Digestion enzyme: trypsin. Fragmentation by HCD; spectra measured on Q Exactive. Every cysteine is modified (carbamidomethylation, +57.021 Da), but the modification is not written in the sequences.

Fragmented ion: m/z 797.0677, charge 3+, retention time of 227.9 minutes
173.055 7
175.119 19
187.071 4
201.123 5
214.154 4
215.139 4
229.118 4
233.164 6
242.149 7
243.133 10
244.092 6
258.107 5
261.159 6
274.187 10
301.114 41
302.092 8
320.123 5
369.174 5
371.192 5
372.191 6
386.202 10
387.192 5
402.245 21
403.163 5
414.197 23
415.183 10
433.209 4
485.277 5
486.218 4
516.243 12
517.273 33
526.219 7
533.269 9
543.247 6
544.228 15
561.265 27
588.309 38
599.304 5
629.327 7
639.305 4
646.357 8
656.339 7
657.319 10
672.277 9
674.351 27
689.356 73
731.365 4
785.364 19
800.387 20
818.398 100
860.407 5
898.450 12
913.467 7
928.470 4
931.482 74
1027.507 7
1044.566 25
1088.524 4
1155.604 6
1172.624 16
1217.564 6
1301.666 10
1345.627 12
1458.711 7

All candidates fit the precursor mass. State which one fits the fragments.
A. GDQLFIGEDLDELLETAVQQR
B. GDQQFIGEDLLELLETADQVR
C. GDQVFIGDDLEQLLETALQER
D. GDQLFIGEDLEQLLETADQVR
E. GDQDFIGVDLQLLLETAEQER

D, sequence GDQLFIGEDLEQLLETADQVR. Matching the b and y ions to the spectrum gives 10 for A, 13 for B, 3 for C, 22 for D and 4 for E.

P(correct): 0.99
Peak labels: 173.055 is b2, 175.119 is y1, 187.071 is int. GE, 201.123 is int. DL-CO, 214.154 is int. QL-CO, 215.139 is int. LE-CO, 229.118 is int. DL, 233.164 is int. LF-CO, 242.149 is int. QL, 243.133 is int. LE, 244.092 is int. DQ, 258.107 is int. EQ, 261.159 is int. LF, 274.187 is y2, 301.114 is b3, 371.192 is int. LEQ, 386.202 is a4, 402.245 is y3, 414.197 is b4, 415.183 is int. IGED, 486.218 is int. DLEQ, 517.273 is y4, 533.269 is a5, 561.265 is b5, 588.309 is y5, 646.357 is a6, 656.339 is b6-H2O, 657.319 is b6-NH3, 674.351 is b6, 689.356 is y6, 731.365 is b7, 800.387 is y7-H2O, 818.398 is y7, 860.407 is b8, 913.467 is y8-H2O, 931.482 is y8, 1044.566 is y9, 1088.524 is b10, 1155.604 is y10-NH3, 1172.624 is y10, 1217.564 is b11, 1301.666 is y11, 1345.627 is b12, 1458.711 is b13